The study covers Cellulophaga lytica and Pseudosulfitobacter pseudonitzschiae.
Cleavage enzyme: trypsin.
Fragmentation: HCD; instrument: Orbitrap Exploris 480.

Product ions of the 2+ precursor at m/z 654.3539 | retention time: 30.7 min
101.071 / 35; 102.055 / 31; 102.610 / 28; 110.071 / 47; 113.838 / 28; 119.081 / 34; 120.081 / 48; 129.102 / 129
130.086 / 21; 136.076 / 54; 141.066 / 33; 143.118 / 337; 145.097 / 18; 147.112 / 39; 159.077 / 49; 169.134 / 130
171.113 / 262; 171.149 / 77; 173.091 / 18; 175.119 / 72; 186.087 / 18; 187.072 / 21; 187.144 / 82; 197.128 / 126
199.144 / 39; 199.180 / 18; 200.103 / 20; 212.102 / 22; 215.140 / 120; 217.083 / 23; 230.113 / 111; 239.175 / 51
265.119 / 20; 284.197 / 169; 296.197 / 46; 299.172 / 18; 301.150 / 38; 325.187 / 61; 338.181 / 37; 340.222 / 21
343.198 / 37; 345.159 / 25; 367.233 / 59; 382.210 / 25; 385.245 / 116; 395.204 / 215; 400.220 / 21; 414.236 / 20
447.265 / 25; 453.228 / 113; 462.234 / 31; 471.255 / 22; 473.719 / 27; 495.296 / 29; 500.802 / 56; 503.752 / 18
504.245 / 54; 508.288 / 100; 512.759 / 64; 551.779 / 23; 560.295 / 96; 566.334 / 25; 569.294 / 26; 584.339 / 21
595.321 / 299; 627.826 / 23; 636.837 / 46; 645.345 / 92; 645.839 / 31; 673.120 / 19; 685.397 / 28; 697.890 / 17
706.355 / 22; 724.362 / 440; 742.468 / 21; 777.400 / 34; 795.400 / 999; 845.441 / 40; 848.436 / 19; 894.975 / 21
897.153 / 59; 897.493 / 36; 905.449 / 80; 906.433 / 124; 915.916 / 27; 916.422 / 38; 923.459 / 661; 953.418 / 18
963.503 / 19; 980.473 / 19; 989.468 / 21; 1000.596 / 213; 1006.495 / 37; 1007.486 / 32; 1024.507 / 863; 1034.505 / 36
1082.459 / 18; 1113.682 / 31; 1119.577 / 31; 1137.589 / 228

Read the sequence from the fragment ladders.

The 2+ precursor at m/z 654.3539 corresponds to a neutral mass of 1306.693 Da.

From the C-terminus, the y series, with water plus one proton (19.018) as its origin:
y1 175.119: +156.101 = R
y2 338.181: +163.062 = Y
y3 395.204: +57.023 = G
y4 508.288: +113.084 = L/I
y5 595.321: +87.033 = S
y6 724.362: +129.041 = E
y7 795.400: +71.038 = A
y8 923.459: +128.059 = Q
y9 1024.507: +101.048 = T
y10 1137.589: +113.082 = L/I
Taking the last y ion from MH+ leaves 170.11 = possibly A + V, or G + L/I (order not shown)

Beginning at a proton (1.007), read the b ions from the N-terminus:
b2 171.113: +170.106 = possibly A + V, or G + L/I (order not shown)
b3 284.197: +113.084 = L/I
b4 385.245: +101.048 = T
b6 584.339: +199.094 = possibly A + Q (order not shown)

That gives (170.106 Da)LTQAESLGYR; these steps do not settle the rest. Mass does not tell L from I, so L stands for either.

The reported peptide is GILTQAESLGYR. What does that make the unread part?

Gap 170.106 -> GI (170.106)
The whole peptide comes to 1306.688 Da, against 1306.693 measured.

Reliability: 99%
Interpreted peaks:
175.119,y1
338.181,y2
395.204,y3
508.288,y4
595.321,y5
724.362,y6
795.400,y7
923.459,y8
462.234,y8^2+
1024.507,y9
512.759,y9^2+
1137.589,y10
569.294,y10^2+
171.113,b2
284.197,b3
385.245,b4
584.339,b6
706.355,y6-H2O
905.449,y8-H2O
906.433,y8-NH3
453.228,y8-H2O^2+
1006.495,y9-H2O
1007.486,y9-NH3
503.752,y9-H2O^2+
504.245,y9-NH3^2+
1119.577,y10-H2O
560.295,y10-H2O^2+
367.233,b4-H2O
495.296,b5-H2O
566.334,b6-H2O
143.118,a2
645.345,precursor-H2O^2+
645.839,precursor-NH3^2+
187.144,LT-CO internal
197.128,LT-H2O internal
200.103,QA internal
212.102,TQ-H2O internal
215.140,LT internal
217.083,ES internal
230.113,TQ internal
301.150,TQA internal
325.187,LTQ-H2O internal
343.198,LTQ internal
414.236,LTQA internal
101.071,immonium Q
102.055,immonium E
136.076,immonium Y